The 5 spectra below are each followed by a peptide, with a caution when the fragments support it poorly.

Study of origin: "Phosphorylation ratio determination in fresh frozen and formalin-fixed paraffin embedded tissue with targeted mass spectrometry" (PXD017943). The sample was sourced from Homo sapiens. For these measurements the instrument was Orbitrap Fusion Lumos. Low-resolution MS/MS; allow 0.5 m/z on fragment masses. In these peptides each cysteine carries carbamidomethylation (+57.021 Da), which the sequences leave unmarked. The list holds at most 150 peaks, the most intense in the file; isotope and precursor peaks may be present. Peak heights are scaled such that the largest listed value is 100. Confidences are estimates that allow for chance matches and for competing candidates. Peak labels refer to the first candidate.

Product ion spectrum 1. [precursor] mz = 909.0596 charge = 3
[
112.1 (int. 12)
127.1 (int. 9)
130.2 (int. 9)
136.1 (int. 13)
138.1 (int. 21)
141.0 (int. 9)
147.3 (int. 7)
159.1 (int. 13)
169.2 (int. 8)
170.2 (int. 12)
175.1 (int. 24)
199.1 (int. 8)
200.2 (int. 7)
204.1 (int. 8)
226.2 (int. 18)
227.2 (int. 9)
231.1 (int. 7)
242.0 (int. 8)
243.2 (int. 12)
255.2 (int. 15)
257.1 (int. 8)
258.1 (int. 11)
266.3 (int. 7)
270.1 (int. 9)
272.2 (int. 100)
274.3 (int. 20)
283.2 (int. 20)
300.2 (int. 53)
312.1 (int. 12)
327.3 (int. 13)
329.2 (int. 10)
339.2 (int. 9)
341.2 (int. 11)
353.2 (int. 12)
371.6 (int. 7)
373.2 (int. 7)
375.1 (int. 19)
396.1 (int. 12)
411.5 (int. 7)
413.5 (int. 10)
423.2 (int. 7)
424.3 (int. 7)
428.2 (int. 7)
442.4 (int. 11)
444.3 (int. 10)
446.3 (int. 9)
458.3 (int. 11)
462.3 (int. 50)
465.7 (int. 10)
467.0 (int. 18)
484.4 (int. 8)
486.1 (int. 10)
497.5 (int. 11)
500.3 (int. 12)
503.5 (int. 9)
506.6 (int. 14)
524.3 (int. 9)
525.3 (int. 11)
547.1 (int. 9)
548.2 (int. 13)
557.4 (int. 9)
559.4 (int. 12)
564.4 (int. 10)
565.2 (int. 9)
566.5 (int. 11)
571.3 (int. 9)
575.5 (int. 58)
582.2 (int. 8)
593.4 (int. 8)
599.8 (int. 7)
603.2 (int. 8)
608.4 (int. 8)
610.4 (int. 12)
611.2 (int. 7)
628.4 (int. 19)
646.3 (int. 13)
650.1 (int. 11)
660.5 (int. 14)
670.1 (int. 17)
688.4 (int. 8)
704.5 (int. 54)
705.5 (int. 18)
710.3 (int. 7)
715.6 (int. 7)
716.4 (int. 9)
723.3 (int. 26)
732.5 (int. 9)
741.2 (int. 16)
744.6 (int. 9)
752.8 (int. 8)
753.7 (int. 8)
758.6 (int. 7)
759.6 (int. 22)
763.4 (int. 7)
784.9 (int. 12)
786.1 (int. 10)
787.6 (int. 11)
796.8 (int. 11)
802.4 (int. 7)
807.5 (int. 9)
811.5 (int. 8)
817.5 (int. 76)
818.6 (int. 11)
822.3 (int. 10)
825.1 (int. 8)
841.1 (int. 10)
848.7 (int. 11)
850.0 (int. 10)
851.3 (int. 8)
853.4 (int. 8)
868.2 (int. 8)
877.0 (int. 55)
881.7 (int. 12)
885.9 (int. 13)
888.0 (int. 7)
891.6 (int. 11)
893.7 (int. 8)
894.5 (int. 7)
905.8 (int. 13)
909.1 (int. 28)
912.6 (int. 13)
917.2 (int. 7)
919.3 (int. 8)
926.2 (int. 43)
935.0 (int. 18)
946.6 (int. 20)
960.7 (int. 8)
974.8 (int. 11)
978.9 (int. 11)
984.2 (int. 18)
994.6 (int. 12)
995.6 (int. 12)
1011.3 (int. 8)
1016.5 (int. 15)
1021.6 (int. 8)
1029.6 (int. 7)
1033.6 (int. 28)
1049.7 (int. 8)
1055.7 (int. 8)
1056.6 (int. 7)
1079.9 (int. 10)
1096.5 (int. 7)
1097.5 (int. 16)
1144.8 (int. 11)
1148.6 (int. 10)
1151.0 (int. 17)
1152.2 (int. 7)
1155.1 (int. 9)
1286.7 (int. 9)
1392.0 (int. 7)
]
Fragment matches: y(1) = 175.1 | y(2) = 274.3 | y(4) = 462.3 | y(5) = 575.5 | y(6) = 704.5 | y(7) = 817.5 | y(8) = 946.6 | y(9) = 1033.6 | y(10) = 1148.6 | y(17)^2 = 984.2 | b(2) = 300.2 | b(4) = 500.3 | b(6) = 688.4 | y(4)-18 = 444.3 | y(5)-18 = 557.4 | y(9)-17 = 1016.5 | y(13)-98^2 = 710.3 | a(2) = 272.2 | a(5) = 559.4 | y(13)^2 or b(7) = 759.6 | y(6) M+1 = 705.5 | y(7) M+1 = 818.6
ID: WILSSTAPQGS[Phospho]DS[Phospho]SDSELELSTVR
Confidence in the match: very weak
Next best: WILSSTAPQGS[Phospho]DSS[Phospho]DSELELSTVR (very weak); WILSSTAPQGSDS[Phospho]S[Phospho]DSELELSTVR (very weak); WILSS[Phospho]TAPQGSDS[Phospho]SDSELELSTVR (very weak)
The site of the modification is ambiguous.

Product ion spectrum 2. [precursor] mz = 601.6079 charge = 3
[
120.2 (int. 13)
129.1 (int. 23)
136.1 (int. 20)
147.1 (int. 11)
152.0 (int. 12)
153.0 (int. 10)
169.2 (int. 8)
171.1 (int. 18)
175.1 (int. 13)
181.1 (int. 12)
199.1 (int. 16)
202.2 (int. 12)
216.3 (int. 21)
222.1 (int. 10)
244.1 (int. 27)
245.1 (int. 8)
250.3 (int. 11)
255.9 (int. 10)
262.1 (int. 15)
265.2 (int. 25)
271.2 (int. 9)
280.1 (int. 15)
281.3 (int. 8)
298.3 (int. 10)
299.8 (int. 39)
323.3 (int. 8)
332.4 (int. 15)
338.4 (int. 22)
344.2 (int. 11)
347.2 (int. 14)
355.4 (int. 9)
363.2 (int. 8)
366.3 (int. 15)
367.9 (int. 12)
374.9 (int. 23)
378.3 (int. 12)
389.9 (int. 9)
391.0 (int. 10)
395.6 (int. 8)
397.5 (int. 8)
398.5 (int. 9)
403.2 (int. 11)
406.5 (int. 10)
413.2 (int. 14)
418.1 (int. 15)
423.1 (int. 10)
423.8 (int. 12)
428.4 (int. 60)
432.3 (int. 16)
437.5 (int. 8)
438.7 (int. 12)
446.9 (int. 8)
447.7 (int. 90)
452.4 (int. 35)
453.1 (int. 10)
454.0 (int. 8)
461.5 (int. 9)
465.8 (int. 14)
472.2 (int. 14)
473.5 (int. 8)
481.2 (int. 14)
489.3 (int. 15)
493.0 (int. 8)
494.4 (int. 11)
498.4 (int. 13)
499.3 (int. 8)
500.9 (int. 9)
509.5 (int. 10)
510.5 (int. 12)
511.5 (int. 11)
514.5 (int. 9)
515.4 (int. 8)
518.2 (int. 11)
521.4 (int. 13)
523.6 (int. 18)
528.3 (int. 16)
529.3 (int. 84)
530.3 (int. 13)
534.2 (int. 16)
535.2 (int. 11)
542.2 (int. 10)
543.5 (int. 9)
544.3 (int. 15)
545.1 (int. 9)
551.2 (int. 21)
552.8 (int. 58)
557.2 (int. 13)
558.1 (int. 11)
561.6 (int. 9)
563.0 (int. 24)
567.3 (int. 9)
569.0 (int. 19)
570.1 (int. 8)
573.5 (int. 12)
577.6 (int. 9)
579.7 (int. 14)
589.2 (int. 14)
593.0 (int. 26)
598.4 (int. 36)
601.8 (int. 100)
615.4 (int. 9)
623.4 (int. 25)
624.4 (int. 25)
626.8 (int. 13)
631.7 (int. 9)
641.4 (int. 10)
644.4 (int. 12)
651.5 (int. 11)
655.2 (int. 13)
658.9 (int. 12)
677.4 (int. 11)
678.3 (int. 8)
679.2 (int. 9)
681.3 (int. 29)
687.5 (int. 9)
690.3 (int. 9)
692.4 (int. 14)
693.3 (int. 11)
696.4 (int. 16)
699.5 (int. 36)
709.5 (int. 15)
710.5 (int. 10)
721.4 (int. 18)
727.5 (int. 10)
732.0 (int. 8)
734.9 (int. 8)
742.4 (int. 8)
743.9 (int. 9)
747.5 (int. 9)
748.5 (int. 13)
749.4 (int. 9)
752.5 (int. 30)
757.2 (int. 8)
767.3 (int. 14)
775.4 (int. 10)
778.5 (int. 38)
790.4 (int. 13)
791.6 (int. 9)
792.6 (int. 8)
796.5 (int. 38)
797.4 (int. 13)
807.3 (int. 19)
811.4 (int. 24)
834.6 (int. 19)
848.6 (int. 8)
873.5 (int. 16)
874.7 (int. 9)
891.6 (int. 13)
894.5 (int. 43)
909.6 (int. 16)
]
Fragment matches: y(1) = 175.1 | y(4) = 432.3 | y(5) = 529.3 | y(6) = 696.4 | y(8) = 894.5 | y(8)^2 = 447.7 | y(9)^2 = 498.4 | b(3) = 344.2 | y(6)-98^2 = 299.8 | y(7)-98 = 699.5 | y(13)-98^2 = 681.3 | y(11)^2 or y(6)-98 = 598.4 | y(5) M+1 = 530.3
ID: SKQS[Phospho]PISTPTS[Phospho]PGSLR
Confidence in the match: weak
Next best: SKQSPIS[Phospho]TPTS[Phospho]PGSLR (very weak); SKQSPIST[Phospho]PTS[Phospho]PGSLR (very weak)
The site of the modification is ambiguous.

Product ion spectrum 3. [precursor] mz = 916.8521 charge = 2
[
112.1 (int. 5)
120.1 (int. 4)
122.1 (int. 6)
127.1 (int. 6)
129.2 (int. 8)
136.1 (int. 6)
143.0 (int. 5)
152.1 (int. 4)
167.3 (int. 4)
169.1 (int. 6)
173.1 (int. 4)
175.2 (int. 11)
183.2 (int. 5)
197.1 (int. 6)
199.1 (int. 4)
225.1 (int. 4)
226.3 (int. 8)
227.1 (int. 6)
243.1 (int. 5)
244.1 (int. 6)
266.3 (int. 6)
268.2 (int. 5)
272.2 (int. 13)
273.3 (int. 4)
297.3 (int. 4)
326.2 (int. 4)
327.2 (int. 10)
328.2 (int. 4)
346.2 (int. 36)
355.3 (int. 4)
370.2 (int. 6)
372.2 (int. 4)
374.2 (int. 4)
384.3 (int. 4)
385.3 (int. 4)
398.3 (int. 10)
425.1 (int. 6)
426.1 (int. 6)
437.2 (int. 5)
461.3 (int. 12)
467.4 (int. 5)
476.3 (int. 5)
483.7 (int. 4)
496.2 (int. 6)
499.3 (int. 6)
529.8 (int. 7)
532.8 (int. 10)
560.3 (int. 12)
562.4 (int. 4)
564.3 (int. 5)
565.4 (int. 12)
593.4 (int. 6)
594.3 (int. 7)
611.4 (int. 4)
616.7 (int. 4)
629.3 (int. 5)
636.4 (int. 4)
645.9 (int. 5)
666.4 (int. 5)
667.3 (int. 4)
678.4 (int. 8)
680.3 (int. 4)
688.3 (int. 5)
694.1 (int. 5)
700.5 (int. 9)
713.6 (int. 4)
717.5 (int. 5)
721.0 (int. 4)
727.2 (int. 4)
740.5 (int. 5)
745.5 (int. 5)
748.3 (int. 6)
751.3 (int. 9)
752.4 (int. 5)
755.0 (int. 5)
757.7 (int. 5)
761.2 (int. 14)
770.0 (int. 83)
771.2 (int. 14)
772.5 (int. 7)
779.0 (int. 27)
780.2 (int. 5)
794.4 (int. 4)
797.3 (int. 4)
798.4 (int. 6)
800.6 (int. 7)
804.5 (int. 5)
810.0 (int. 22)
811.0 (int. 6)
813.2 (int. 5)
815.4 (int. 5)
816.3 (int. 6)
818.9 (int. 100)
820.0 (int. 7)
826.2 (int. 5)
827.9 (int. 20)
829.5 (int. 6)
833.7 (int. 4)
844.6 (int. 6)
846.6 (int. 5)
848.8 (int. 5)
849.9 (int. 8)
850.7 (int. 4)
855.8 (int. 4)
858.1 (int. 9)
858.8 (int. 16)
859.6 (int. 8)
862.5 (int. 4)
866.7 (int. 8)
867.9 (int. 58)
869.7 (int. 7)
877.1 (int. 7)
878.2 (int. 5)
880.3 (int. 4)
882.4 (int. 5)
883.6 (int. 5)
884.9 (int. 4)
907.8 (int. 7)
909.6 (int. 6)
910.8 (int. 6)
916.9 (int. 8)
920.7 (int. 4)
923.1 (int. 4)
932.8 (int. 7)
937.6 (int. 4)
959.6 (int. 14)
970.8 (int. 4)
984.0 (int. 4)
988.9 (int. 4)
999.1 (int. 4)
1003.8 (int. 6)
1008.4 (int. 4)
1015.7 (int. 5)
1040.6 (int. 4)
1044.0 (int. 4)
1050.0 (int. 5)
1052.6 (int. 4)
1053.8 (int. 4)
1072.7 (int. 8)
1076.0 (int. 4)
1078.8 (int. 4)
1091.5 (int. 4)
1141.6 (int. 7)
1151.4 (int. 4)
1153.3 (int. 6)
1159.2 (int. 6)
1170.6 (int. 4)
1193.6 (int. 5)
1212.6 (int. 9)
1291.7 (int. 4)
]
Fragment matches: y(1) = 175.2 | y(3) = 346.2 | y(4) = 461.3 | y(5) = 560.3 | y(6) = 727.2 | y(7) = 798.4 | y(11) = 1170.6 | b(2) = 244.1 | b(3) = 425.1 | b(4) = 496.2 | y(2)-17 = 272.2 | y(6)-98 = 629.3 | y(7)-98 = 700.5 | y(10)-98 = 959.6 | y(11)-98 = 1072.7 | b(3)-98 = 327.2 | b(4)-98 = 398.3 | b(5)-98 = 565.4 | b(6)-98 = 678.4 | b(9)-98 = 937.6 | b(10)-98 = 1008.4 | a(6) = 748.3 | p-98^2 = 867.9
ID: SRT[Phospho]AS[Phospho]LTSAAS[Phospho]VDGNR
Confidence in the match: moderate
Next best: S[Phospho]RTAS[Phospho]LTSAAS[Phospho]VDGNR (very weak)
The site of the modification is ambiguous.

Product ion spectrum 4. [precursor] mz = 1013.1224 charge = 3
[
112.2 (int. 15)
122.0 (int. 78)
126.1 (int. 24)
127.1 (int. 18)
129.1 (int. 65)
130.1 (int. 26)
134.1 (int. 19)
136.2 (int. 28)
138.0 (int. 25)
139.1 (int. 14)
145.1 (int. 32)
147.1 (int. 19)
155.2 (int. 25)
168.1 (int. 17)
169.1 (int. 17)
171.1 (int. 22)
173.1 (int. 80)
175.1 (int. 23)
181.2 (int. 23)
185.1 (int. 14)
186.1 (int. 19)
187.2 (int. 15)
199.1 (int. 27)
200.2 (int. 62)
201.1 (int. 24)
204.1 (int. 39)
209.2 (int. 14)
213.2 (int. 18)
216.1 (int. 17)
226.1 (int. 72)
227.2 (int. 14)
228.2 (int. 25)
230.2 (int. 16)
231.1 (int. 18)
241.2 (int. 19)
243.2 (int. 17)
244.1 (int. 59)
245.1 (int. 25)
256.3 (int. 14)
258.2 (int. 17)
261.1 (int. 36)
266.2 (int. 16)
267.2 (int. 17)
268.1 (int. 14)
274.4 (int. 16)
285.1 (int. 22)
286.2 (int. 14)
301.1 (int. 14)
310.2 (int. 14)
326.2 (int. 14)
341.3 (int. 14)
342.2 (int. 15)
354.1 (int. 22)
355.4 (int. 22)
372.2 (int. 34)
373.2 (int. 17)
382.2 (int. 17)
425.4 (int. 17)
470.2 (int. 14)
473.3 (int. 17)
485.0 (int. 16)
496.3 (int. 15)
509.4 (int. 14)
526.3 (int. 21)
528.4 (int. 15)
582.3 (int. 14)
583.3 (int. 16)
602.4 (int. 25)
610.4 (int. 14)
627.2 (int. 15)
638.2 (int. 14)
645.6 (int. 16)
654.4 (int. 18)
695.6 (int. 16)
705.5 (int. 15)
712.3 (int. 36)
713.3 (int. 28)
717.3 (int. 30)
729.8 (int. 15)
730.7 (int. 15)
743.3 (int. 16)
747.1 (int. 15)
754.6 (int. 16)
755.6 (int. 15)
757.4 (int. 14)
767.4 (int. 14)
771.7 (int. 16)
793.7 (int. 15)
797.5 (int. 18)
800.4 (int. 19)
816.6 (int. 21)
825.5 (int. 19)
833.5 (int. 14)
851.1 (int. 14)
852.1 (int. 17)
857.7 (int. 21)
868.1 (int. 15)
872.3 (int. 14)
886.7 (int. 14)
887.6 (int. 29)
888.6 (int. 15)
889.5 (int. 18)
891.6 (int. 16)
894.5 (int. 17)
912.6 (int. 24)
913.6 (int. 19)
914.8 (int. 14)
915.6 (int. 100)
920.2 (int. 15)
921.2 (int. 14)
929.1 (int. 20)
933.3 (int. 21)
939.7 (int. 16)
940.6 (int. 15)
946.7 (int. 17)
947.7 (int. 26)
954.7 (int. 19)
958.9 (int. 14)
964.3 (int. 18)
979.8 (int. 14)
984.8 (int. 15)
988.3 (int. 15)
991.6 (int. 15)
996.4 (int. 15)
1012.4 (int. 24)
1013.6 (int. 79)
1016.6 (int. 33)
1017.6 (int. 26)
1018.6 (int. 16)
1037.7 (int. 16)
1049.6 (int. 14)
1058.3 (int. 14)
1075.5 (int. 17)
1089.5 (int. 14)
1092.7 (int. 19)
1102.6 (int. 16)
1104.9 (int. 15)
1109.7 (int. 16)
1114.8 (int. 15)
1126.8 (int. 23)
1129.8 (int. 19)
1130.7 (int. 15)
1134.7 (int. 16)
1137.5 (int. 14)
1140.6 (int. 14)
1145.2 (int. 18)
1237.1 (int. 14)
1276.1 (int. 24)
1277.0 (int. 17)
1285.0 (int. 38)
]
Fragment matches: y(1) = 147.1 | y(4) = 473.3 | y(5) = 602.4 | y(6) = 717.3 | y(9) = 1016.6 | y(15)^2 = 851.1 | y(16)^2 = 894.5 | y(23)^2 = 1285.0 | b(2) = 173.1 | b(16)^2 = 833.5 | y(1)-18 = 129.1 | a(2) = 145.1 | a(3) = 216.1 | y(2)-18 or b(3)-18 = 226.1 | y(2) or b(3) = 244.1 | b(4) or y(3) = 372.2 | y(9) M+1 = 1017.6
ID: ATAQPPTETGES[Phospho]SQAEENIEAVDETKPK
Confidence in the match: weak
Next best: ATAQPPTETGESS[Phospho]QAEENIEAVDETKPK (very weak); ATAQPPTET[Phospho]GESSQAEENIEAVDETKPK (very weak); ATAQPPT[Phospho]ETGESSQAEENIEAVDETKPK (very weak)
The site of the modification is ambiguous.

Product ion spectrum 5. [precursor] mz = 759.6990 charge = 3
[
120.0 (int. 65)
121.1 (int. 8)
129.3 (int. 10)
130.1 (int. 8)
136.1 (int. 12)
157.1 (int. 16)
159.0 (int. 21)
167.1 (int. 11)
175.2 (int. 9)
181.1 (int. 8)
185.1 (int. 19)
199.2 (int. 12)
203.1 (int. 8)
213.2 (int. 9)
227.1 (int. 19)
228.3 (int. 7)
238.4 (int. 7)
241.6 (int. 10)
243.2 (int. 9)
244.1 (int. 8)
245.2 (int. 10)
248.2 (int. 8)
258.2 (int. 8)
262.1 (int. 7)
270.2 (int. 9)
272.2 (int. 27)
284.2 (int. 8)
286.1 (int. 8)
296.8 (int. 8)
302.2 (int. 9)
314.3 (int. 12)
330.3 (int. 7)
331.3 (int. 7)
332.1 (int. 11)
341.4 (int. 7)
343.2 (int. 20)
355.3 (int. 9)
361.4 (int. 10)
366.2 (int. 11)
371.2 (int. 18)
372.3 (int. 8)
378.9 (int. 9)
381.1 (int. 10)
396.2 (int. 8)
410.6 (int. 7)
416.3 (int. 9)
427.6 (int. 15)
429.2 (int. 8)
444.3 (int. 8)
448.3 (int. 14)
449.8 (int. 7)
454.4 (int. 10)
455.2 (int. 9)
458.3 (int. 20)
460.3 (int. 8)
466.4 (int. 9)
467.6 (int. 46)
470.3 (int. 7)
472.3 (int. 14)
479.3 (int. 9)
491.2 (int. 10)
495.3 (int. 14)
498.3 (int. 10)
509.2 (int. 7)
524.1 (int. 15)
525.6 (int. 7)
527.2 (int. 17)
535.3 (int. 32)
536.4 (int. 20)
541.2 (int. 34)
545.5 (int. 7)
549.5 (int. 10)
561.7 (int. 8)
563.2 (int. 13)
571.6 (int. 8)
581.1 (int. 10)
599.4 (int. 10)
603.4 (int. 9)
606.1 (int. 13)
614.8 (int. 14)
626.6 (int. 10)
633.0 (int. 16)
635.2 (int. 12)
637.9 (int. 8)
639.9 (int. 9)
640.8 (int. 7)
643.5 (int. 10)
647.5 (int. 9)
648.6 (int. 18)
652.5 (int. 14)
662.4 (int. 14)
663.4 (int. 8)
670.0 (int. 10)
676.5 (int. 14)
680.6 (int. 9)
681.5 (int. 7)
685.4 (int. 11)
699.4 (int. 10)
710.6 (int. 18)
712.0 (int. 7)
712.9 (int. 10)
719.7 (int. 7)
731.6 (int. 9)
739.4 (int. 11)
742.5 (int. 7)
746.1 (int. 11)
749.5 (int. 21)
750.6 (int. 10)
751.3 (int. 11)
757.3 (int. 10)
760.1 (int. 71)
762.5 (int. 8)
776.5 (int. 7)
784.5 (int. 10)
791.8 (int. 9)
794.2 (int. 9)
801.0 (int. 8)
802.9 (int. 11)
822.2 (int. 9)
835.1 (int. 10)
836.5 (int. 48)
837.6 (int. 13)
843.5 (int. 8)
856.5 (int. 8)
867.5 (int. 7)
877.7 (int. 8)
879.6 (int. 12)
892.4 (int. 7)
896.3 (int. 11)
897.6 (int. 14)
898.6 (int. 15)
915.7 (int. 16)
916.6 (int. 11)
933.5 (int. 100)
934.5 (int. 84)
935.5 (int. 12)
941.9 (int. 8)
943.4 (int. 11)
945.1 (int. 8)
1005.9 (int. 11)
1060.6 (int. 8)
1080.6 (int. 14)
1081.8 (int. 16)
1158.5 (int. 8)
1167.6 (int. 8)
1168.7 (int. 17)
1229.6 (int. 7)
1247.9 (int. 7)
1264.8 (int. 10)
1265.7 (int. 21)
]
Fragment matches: y(1) = 175.2 | y(2) = 262.1 | y(3) = 448.3 | y(4) = 535.3 | y(6) = 749.5 | y(7) = 836.5 | y(8) = 933.5 | y(8)^2 = 467.6 | y(9) = 1080.6 | y(10) = 1167.6 | y(11)^2 = 633.0 | y(14)^2 = 776.5 | b(3) = 272.2 | b(4) = 371.2 | b(5) = 472.3 | b(12)^2 = 599.4 | b(18)^2 = 915.7 | y(2)-17 = 245.2 | y(9)^2 or b(6)-98 = 541.2 | imm. F = 120.0 | y(6) M+1 = 750.6 | y(7) M+1 = 837.6
ID: SALVTS[Phospho]SSSLPSFPSTLSWSR
Confidence in the match: very weak
Next best: SALVTSSSS[Phospho]LPSFPSTLSWSR (very weak); SALVTSS[Phospho]SSLPSFPSTLSWSR (very weak); SALVTSSS[Phospho]SLPSFPSTLSWSR (very weak)
The site of the modification is ambiguous.